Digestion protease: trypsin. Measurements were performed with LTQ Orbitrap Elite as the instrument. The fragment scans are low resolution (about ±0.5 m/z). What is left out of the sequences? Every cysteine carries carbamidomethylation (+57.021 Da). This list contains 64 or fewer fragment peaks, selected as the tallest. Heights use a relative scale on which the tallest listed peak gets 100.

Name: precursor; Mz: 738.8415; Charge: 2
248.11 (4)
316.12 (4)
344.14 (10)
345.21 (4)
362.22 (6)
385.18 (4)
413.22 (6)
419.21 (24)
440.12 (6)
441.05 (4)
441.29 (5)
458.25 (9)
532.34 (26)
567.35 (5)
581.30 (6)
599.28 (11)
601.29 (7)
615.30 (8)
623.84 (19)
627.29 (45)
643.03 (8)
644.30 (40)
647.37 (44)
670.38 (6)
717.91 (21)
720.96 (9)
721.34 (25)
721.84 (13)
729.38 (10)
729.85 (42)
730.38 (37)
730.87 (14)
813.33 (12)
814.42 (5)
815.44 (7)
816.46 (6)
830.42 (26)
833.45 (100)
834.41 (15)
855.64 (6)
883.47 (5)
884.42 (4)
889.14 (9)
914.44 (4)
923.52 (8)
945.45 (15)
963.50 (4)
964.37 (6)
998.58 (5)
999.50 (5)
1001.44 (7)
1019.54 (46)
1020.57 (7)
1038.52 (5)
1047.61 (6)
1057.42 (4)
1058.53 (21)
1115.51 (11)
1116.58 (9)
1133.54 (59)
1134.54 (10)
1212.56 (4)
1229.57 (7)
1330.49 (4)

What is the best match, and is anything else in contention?
DDINWWDLGNTK
Confidence in the match: near certain, 99%

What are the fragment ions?
248.11 -> y2, 316.12 -> a3, 344.14 -> b3, 362.22 -> y3, 419.21 -> y4, 440.12 -> b4-H2O, 458.25 -> b4, 532.34 -> y5, 567.35 -> y9++, 623.84 -> y10++, 627.29 -> b5-NH3, 644.30 -> b5, 647.37 -> y6, 729.85 -> p-H2O++, 813.33 -> b6-NH3, 814.42 -> b6-NH3 isotope, 815.44 -> y7-H2O, 830.42 -> b6, 833.45 -> y7, 834.41 -> y7 isotope, 945.45 -> b7, 1001.44 -> y8-H2O, 1019.54 -> y8, 1020.57 -> y8 isotope, 1058.53 -> b8, 1115.51 -> b9, 1133.54 -> y9, 1134.54 -> y9 isotope, 1212.56 -> b10-NH3, 1229.57 -> b10, 1330.49 -> b11

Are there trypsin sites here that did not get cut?
No site was missed.

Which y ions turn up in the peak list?
y2, y3, y4, y5, y6, y7, y8, y9 and y10.